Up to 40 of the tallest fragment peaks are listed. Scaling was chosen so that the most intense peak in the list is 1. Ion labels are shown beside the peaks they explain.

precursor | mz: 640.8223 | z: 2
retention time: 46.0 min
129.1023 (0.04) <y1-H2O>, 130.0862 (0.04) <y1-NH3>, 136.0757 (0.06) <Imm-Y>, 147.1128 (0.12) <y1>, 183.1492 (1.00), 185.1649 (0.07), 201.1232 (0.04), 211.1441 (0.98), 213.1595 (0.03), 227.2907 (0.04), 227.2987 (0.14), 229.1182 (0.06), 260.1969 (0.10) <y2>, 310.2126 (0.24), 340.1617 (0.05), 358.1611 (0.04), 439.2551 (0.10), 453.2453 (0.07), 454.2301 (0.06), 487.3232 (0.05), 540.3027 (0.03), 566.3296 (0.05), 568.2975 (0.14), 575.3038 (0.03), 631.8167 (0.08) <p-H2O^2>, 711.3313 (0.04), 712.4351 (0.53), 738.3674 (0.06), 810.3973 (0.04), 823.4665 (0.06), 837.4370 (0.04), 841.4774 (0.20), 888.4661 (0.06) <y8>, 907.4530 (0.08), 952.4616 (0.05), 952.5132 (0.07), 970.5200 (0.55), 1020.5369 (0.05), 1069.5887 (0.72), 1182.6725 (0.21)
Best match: QTYGDIEVDLK
Confidence: 90%
Modified residues: none
Monoisotopic mass: 1279.6296 Da
Mass error: +0.4 ppm
Matched intensity: 8%
Taxon: Homo sapiens
Measured neutral mass: 1279.630 Da
Stretches of unproven order: Q1-Y3, G4-D9

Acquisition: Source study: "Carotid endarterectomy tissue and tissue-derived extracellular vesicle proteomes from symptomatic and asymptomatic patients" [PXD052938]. Source species: Homo sapiens. Digestion: trypsin. Data were collected with HCD fragmentation on Orbitrap Exploris 480.